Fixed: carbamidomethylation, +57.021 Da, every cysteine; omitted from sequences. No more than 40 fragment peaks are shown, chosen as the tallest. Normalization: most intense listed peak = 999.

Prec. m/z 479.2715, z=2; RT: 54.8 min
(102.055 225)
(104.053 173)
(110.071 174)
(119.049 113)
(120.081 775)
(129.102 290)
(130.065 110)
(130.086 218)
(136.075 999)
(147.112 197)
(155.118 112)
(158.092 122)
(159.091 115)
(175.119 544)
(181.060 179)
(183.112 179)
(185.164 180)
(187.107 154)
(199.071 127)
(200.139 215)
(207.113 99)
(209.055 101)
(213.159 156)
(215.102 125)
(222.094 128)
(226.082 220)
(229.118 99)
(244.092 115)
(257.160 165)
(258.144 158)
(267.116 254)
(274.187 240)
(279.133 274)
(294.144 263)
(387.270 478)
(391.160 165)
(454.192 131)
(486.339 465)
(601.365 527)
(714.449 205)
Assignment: ENLDVLVR
Confidence: high, 99%
Calculated monoisotopic mass: 956.5291 Da | Precursor mass error: -0.7 ppm | Intensity explained: 36% | Backbone bonds with an ion: 6 of 7 | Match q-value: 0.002 | Order not fixed by the main ion series: E1-N2
Peak annotations:
(102.055 225) a1
(104.053 173) none
(110.071 174) none
(119.049 113) none
(120.081 775) none
(129.102 290) none
(130.065 110) none
(130.086 218) none
(136.075 999) none
(147.112 197) none
(155.118 112) none
(158.092 122) y1-NH3
(159.091 115) none
(175.119 544) y1
(181.060 179) none
(183.112 179) none
(185.164 180) none
(187.107 154) none
(199.071 127) none
(200.139 215) none
(207.113 99) none
(209.055 101) none
(213.159 156) none
(215.102 125) none
(222.094 128) none
(226.082 220) b2-H2O
(229.118 99) none
(244.092 115) b2
(257.160 165) y2-NH3
(258.144 158) none
(267.116 254) none
(274.187 240) y2
(279.133 274) none
(294.144 263) none
(387.270 478) y3
(391.160 165) none
(454.192 131) b4-H2O
(486.339 465) y4
(601.365 527) y5
(714.449 205) y6

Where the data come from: In terms of species, the sample is from Brugia malayi. Worm lysis in SDS/DTT, FASP trypsin digestion, optional Fbs1-GYR N-glycopeptide enrichment, PNGase F deglycosylation in 18O water; nanoLC C18 (Aurora 25 cm) 180 min gradient, Q Exactive, top-10 stepped-energy HCD, technical triplicates. Sample conditions: material: microfilariae; time: microfilariae; treatment: PNGase F deglycosylation in 18O water; extract: total tryptic peptides (no enrichment). The proteins had been digested by trypsin. Instrument and fragmentation method: Q Exactive, HCD.